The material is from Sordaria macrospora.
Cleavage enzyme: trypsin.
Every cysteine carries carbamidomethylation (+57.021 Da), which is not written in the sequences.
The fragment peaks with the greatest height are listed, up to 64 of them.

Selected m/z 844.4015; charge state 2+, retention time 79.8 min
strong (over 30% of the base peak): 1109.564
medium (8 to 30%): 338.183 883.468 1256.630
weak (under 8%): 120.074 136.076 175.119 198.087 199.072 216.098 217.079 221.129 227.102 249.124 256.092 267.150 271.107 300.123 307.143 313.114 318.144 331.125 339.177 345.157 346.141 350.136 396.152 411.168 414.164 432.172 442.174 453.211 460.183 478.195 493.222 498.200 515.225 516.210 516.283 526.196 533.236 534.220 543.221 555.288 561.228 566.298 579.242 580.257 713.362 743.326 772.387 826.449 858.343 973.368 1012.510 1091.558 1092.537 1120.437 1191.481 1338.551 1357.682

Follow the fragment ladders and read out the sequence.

For precursor m/z 844.4015 and charge 2+: neutral mass 1686.788 Da.

The y ladder begins at 19.018 (water plus a proton) and is read from the C-terminus:
y1 175.119: +156.101 = R
y2 338.183: +163.064 = Y
y3 453.211: +115.028 = D
y4 566.298: +113.087 = L/I
y5 713.362: +147.064 = F
y6 826.449: +113.087 = L/I
y7 883.468: +57.019 = G
y8 1012.510: +129.042 = E
y9 1109.564: +97.054 = P
y10 1256.630: +147.066 = F
y11 1357.682: +101.052 = T
Remainder from the last y ion to MH+: 330.11 = a gap of unknown composition

From a start of one proton (1.007), the b ions read from the N-terminal end:
b(n) 216.098: +215.091 = a gap that may be N + T, or Q + S (this step gives no order)
b(n) 331.125: +115.027 = D
b(n) 432.172: +101.047 = T
b(n) 579.242: +147.070 = F

These steps get as far as [gap 215.091]DTFPEGLFLDYR, leaving the gaps open. Any L could be I.

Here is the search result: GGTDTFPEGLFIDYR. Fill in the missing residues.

GGT accounts for the 215.091 gap (calc. 215.091).
Its calculated mass is 1686.789 Da, and the precursor gives 1686.788.

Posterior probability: 0.99
Peak labels:
Imm-Y	136.076
y1	175.119
b3-H2O	198.087
b3	216.098
internal-TF-CO	221.129
internal-PE	227.102
internal-TF	249.124
b4-H2O	313.114
b4	331.125
y2	338.183
b5-H2O	414.164
b5	432.172
y3	453.211
y9++	555.288
b6-H2O	561.228
y4	566.298
b6	579.242
y5	713.362
y6	826.449
y7	883.468
y8	1012.510
y9-H2O	1091.558
y9-NH3	1092.537
y9	1109.564
y10	1256.630
y11	1357.682